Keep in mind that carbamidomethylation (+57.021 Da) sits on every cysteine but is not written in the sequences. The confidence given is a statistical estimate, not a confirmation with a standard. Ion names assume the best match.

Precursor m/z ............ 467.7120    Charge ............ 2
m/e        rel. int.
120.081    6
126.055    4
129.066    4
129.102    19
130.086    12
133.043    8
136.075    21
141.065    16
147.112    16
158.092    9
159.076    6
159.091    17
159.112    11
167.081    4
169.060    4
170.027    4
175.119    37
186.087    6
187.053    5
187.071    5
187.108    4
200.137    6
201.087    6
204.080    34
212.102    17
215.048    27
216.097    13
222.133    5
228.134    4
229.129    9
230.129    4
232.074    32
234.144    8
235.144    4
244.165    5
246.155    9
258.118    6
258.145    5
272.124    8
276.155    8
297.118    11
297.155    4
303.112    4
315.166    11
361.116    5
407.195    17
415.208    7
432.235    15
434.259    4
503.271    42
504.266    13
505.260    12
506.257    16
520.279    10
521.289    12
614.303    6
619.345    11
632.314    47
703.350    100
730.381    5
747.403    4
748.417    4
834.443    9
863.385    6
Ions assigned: 133.043 imm(C(cam)); 158.092 y1-NH3; 159.091 imm(W); 175.119 y1; 201.087 internal AE; 204.080 a2; 229.129 y2-NH3; 232.074 b2; 246.155 y2; 272.124 internal AEA; 303.112 b3; 361.116 internal CAE; 415.208 y3-NH3; 432.235 y3; 503.271 y4; 614.303 y5-H2O; 632.314 y5; 703.350 y6; 863.385 y7
Ranking:
1. ACAEAWAR 99%
Explained intensity: 50%
Bond coverage: 7 of 7
From protein: Dynein axonemal assembly factor 1 (Dnaaf1, Q9D2H9)
Protein positions: 283-290
Taxon: Mus musculus
Neutral mass: 933.409 Da

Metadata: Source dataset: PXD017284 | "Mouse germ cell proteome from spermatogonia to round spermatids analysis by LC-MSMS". The biological source of the sample is Mus musculus. The sample: material: male germ cells; time: round spermatids; fraction: fraction 1. Proteolytic enzyme: trypsin. Tandem mass spectra were obtained on Q Exactive HF by means of HCD fragmentation.